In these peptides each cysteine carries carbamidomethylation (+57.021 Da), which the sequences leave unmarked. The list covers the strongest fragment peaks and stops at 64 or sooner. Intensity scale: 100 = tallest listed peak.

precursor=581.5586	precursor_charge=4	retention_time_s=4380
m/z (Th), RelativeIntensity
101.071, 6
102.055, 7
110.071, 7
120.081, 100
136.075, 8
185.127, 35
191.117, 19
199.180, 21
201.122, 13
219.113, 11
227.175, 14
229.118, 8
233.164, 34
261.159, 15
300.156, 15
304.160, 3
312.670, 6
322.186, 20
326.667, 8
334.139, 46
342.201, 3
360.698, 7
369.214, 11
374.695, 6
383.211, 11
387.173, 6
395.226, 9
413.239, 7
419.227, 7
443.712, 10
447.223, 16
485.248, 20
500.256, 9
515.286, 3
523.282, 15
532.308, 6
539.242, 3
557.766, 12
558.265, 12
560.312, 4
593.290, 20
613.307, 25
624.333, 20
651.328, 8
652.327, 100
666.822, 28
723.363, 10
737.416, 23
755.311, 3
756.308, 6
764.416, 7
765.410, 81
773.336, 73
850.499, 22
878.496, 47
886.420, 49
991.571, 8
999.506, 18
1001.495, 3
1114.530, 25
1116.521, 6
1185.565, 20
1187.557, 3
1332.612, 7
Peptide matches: {"LR(+10)DQELILFADLLCQYHR(+10)": 0.99}
Modifications: a heavy SILAC label on R2 and a heavy SILAC label on R18; Monoisotopic mass: 2322.2058 Da; Error: -0.2 ppm; Bonds covered: 15 of 17; Protein's organism: Homo sapiens; Measured neutral mass: 2322.205 Da
Fragment matches:
y1: 185.127
y2: 322.186
y3: 485.248
y4: 613.307
y5: 773.336
y5(2+): 387.173
y6: 886.420
y6(2+): 443.712
y7: 999.506
y7(2+): 500.256
y8: 1114.530
y8(2+): 557.766
y9: 1185.565
y9(2+): 593.290
y10(2+): 666.822
y11(2+): 723.363
b3: 395.226
b4: 523.282
b5: 652.327
b5(2+): 326.667
b6: 765.410
b6(2+): 383.211
b7: 878.496
b8: 991.571
y5-NH3: 756.308
b6-NH3(2+): 374.695
a5: 624.333
a6: 737.416
a7: 850.499
int(FA-CO): 191.117
int(LI-CO): 199.180
int(DL-CO): 201.122
int(FA): 219.113
int(LI): 227.175
int(DL): 229.118
int(LF-CO): 233.164
int(LF): 261.159
int(ADL): 300.156
int(FAD): 334.139
int(DLL): 342.201
int(ADLL): 413.239
int(LFAD): 447.223
int(R(+10)DQE): 539.242
immonium Q: 101.071
immonium E: 102.055
immonium H: 110.071
immonium F: 120.081
immonium Y: 136.075
y8(2+)+i: 558.265

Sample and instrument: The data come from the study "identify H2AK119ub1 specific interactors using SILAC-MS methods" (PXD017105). The sample material stems from Homo sapiens. The study seeks nuclear proteins that bind specifically to nucleosomes carrying H2A lysine 119 monoubiquitination. Immobilised unmodified H2A or H2AK119ub1 mononucleosomes were incubated with SILAC light or heavy 293T nuclear extracts, and the pull-downs were combined and analysed in forward and label-swapped reverse experiments, each in duplicate. SILAC-labelled 293T nuclear extract; pull-down with biotinylated H2A or H2AK119ub1 mononucleosomes on streptavidin beads; light and heavy eluates combined, in-gel digested; nano-LC-MS/MS on Easy nLC 1000 with Q Exactive. Conditions of this sample: strain: HEK293T; material: nuclear extract pull-down; extract: mononucleosome pull-down, in-gel digest; bait: H2AK119ub1 mononucleosome and unmodified H2A mononucleosome mixed. The digestion used trypsin. Setup: Q Exactive, HCD.